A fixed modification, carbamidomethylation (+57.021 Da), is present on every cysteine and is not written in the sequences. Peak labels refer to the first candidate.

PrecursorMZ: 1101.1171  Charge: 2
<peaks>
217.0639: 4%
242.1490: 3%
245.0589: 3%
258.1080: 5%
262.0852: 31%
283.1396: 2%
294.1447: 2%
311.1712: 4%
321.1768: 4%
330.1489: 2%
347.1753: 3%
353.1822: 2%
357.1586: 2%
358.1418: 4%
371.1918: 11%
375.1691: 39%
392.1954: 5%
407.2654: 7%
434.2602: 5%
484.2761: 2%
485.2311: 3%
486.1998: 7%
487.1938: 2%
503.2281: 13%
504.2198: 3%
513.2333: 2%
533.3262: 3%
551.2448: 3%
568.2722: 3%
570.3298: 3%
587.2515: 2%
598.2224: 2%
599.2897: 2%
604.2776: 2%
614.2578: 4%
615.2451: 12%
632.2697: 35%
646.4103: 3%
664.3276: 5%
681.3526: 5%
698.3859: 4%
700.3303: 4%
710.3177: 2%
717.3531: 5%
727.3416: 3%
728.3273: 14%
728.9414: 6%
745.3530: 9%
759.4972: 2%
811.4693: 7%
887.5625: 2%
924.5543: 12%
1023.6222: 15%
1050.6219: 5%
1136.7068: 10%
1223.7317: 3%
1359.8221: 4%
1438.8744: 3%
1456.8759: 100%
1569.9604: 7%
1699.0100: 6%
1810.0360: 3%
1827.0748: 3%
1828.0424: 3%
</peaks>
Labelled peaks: 242.15 -> int(LQ) | 245.06 -> b2-NH3+ | 258.11 -> int(QE) | 262.09 -> b2+ | 311.17 -> b3-CH4SO+ | 321.18 -> y3+ | 347.18 -> a3+ | 353.18 -> int(LQE-H2O) | 357.16 -> b3-H2O+ | 358.14 -> b3-NH3+ | 371.19 -> int(LQE) | 375.17 -> b3+ | 407.27 -> int(PPLV) | 434.26 -> y4+ | 484.28 -> int(LQEI) | 485.23 -> int(NLQE) | 486.20 -> b4-NH3+ | 503.23 -> b4+ | 533.33 -> y5+ | 568.27 -> b5-CH4SO+ | 570.33 -> int(PPLVY) | 604.28 -> a5+ | 614.26 -> b5-H2O+ | 615.25 -> b5-NH3+ | 632.27 -> b5+ | 646.41 -> y6+ | 681.35 -> b6-CH4SO+ | 698.39 -> int(PPLVYQ) | 717.35 -> a6+ | 727.34 -> b6-H2O+ | 728.33 -> b6-NH3+ | 728.94 -> y13++ | 745.35 -> b6+ | 759.50 -> y7+ | 887.56 -> y8+ | 1050.62 -> y9+ | 1359.82 -> y12+ | 1438.87 -> y13-H2O+ | 1456.88 -> y13+ | 1569.96 -> y14+ | 1699.01 -> y15+ | 1810.04 -> y16-NH3+ | 1827.07 -> y16+
Candidate: M(ox)NLQEIPPLVYQLLVLSSK
ID confidence: confident
Close rivals: none found
Mods: oxidation on M1 | Elemental formula: C101H169N23O29S | Calculated monoisotopic mass: 2200.2177 Da | Bonds covered: 13 of 18 | Protein: Fanconi anemia group I protein (FANCI, Q9NVI1) | Position in protein: 205-223 | Neutral mass: 2200.220 Da | Order not shown by the fragments: M1-N2, P8-V10, S17-K19

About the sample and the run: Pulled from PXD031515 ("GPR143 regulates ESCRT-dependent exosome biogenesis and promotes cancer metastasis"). The biological material was derived from Homo sapiens. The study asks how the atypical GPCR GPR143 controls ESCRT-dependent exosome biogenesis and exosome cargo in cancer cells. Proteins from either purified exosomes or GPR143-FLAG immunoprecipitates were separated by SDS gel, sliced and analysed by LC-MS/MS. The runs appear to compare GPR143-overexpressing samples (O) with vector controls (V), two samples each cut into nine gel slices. The data come from Q Exactive.